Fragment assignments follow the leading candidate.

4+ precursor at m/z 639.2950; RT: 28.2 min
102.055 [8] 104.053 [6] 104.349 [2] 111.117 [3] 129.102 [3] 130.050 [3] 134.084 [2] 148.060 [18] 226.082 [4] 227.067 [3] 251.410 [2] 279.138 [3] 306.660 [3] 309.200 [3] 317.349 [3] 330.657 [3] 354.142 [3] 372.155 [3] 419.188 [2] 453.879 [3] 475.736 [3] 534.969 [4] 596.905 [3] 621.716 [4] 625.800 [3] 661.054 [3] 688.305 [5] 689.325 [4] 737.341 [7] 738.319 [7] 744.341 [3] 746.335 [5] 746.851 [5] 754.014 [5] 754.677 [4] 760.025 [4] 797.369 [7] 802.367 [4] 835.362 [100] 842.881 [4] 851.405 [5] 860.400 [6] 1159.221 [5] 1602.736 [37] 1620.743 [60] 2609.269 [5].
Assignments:
- 102.06: a1
- 104.05: immonium M
- 130.05: y1-H2O
- 148.06: y1
- 226.08: b2-H2O
- 227.07: b2-NH3
- 354.14: b3-H2O
- 372.16: b3
- 688.31: int. PSRDTM
- 737.34: b14-H2O++
- 738.32: y6
- 746.34: b14++
- 802.37: b15-NH3++
- 835.36: y7
- 842.88: y15++
- 851.41: b16-H2O++
- 860.40: b16++
- 1602.74: b15-H2O
- 1620.74: b15
Sequences that fit:
* ENQSPDAKHRDAAAEVPSRDTME (90%)
PTMs: none
Calculated mass: 2553.1514 Da
Error: -0.2 ppm
Order not fixed by the main ion series: E1-Q3, S4-K8, H9-A14, S18-M22

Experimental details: The study's record names Homo sapiens and Mus musculus. The spectra come from peptides that were not subjected to protease digestion. Acquired on Q Exactive.